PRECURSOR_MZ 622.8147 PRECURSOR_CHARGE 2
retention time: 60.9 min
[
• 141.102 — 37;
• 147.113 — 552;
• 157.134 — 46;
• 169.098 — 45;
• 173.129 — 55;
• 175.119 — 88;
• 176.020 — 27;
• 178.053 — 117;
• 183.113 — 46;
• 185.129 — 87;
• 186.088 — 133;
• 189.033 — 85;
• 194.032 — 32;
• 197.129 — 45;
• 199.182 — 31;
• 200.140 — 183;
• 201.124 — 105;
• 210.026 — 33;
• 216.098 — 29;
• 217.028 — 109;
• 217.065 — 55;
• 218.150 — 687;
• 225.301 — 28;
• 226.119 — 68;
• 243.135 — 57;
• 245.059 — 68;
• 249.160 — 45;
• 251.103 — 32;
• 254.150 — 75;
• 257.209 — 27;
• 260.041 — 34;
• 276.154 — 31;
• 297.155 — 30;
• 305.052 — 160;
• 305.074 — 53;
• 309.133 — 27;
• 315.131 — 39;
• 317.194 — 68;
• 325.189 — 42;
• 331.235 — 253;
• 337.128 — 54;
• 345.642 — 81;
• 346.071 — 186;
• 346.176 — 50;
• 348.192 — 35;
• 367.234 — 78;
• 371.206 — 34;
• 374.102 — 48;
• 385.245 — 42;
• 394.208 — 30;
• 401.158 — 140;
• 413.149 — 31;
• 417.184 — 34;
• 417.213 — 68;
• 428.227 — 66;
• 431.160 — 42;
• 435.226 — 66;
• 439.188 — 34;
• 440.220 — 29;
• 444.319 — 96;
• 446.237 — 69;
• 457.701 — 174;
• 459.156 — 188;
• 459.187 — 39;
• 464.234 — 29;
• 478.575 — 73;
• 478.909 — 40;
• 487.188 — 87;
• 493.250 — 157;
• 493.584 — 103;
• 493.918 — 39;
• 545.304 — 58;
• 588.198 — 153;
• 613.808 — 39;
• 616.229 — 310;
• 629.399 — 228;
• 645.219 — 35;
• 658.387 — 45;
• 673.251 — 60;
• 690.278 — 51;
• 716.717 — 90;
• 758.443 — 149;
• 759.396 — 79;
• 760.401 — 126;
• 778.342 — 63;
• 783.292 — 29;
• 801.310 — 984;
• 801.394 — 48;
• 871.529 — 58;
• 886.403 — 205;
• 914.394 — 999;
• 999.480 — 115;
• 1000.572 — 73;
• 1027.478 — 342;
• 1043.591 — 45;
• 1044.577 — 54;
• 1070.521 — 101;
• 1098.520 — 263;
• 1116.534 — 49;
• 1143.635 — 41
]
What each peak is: 147.113 (y1 +K), 218.150 (y2 +A), 331.235 (y3 +L), 444.319 (y4 +L), 629.399 (y6 +GQ), 758.443 (y7 +E), 871.529 (y8 +L), 1000.572 (y9 +E), 245.059 (b2 +M(ox)D(-h2o)), 374.102 (b3 +E), 487.188 (b4 +L), 616.229 (b5 +E), 673.251 (b6 +G), 801.310 (b7 +Q), 914.394 (b8 +L), 1027.478 (b9 +L), 1098.520 (b10 +A), 200.140 (y2-H2O), 201.124 (y2-NH3), 783.292 (b7-H2O), 217.065 (a2), 886.403 (a8), 999.480 (a9), 1070.521 (a10), 613.808 (prec-H2O++), 157.134 (LA-CO internal), 185.129 (LA internal), 186.088 (GQ internal), 243.135 (EL internal), 315.131 (EGQ internal)
Match: M(ox)D(-h2o)ELEGQLLAK
Estimated confidence: 0.90
Molecular formula: C53H89N13O19S
Monoisotopic mass: 1243.6118 Da
Precursor mass error: +2.4 ppm
Share of listed intensity explained: 59%
Backbone bonds with an ion: 9 of 10
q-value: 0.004
Protein's organism: Mus musculus
Order not fixed by the main ion series: M1-D2

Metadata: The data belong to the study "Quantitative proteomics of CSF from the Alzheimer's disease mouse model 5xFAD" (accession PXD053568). Material from Mus musculus was analysed. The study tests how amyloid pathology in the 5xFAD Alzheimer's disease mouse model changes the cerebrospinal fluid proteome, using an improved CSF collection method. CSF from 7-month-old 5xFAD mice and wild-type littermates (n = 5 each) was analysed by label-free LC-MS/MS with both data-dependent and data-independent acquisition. Proteins were subjected to digestion with trypsin. Note that the data were acquired on Q Exactive HF with HCD fragmentation.